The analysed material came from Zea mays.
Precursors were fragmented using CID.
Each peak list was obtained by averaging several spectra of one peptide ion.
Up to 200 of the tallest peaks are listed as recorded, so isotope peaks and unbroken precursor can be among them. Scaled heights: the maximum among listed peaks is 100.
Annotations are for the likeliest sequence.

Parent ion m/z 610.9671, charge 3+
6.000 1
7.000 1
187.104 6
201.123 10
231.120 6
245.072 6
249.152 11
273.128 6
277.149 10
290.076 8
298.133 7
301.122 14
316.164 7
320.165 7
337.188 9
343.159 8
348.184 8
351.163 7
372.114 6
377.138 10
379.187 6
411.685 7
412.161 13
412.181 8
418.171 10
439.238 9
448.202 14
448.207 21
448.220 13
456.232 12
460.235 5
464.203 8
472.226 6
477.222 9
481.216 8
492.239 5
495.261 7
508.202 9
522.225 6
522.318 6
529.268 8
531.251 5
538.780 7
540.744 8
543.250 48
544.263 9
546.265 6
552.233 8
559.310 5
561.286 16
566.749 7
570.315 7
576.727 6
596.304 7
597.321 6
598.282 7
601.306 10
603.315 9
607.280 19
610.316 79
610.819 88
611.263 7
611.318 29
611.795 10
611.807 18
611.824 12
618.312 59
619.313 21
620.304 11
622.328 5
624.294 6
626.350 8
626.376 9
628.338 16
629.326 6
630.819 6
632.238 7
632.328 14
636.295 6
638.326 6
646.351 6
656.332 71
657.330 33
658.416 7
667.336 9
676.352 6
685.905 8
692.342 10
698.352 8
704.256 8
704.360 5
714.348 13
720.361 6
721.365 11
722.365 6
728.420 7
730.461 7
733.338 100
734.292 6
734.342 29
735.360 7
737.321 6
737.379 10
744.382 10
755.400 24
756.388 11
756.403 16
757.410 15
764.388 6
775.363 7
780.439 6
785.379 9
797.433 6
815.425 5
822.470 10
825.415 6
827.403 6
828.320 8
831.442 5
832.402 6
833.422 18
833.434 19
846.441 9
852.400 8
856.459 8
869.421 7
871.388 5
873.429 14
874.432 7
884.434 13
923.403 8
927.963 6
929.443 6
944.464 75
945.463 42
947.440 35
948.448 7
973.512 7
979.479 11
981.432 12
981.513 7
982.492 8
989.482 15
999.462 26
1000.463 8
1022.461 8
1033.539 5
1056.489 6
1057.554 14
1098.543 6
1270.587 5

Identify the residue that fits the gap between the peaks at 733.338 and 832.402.
They sit 99.064 apart, and that matches valine (V) (residue mass 99.068).

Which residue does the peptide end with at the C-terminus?
Arginine, i.e. R.

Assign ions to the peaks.
a2 at 273.128; b2 at 301.122; b3-18 at 412.161; y4 at 448.220; b4 at 543.250; y5-17 at 544.263; y5 at 561.286; b10-18(2+) at 598.282; b10(2+) at 607.280; y6 at 618.312; y6 iso1 at 619.313; a5 at 628.338; y12-17(2+) at 636.295; b5-18 at 638.326; b5 at 656.332; b5 iso1 at 657.330; b12(2+) at 692.342; y7 at 733.338; y7 iso1 at 734.342; b6-18 at 737.379; b6 at 755.400; b6 iso1 at 756.403; b6 iso2 at 757.410; y8 at 832.402; b7 at 884.434; y9-18 at 929.443; y9 at 947.440; y9 iso1 at 948.448; b8-18 at 981.432; b8 at 999.462; b8 iso1 at 1000.463; b9 at 1098.543; b11 at 1270.587

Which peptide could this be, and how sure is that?
HYELLVEDVDGIESGR (confidence 0.99)

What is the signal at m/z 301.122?
At m/z 301.122: b2, corresponding to the first 2 residues (HY), charge 1+.

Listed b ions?
b2, b4, b5, b6, b7, b8, b9, b10, b11 and b12.

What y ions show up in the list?
y4, y5, y6, y7, y8 and y9.